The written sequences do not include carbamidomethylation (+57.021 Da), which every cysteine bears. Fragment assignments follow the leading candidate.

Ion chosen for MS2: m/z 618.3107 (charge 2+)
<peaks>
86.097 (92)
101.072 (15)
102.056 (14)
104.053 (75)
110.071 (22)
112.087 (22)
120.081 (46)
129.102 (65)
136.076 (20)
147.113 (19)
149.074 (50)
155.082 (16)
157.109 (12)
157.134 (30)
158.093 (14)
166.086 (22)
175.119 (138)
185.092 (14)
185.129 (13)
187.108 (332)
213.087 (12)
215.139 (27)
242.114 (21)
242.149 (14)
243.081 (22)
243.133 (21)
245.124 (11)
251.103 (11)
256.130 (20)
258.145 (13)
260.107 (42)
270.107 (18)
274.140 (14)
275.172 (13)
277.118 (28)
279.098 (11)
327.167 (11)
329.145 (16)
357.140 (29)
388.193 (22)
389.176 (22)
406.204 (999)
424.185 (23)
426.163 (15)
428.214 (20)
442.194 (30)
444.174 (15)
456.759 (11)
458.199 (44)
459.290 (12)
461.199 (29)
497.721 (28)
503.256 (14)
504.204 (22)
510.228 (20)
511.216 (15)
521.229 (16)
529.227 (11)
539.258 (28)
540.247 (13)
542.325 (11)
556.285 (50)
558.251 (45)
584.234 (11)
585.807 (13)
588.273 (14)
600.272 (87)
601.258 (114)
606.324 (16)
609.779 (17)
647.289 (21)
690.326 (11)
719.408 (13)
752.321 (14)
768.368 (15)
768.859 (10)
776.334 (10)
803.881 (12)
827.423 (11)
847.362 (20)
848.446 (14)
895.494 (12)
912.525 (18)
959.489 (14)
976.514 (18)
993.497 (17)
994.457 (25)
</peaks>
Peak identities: 147.113 (y1+), 275.172 (y2+), 459.290 (y4+), 606.324 (y5+), 719.408 (y6+), 848.446 (y7+), 976.514 (y8+), 260.107 (b2+), 129.102 (y1-H2O+), 258.145 (y2-NH3+), 542.325 (y5-CH4SO+), 959.489 (y8-NH3+), 243.081 (b2-NH3+), 86.097 (immonium L/I), 101.072 (immonium Q), 102.056 (immonium E), 104.053 (immonium M)
Sequences that fit:
1. MQQEIM[Oxidation]ALQK (probable, 90%)
Mods: oxidation on M6; Precursor error: +1.5 ppm; Cleavages seen: 7 of 9; Protein: Membrane protein insertase YidC (FRAAL6881, Q0RAN7); Location: 82-91; Species: Frankia alni; Stretches of unproven order: M1-Q2, A7-L8

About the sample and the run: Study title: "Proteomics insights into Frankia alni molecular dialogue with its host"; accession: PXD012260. Sample from Frankia alni ACN14a. Sample details: strain: ACN14a. Digestion of the proteins employed trypsin. Instrument = Q Exactive.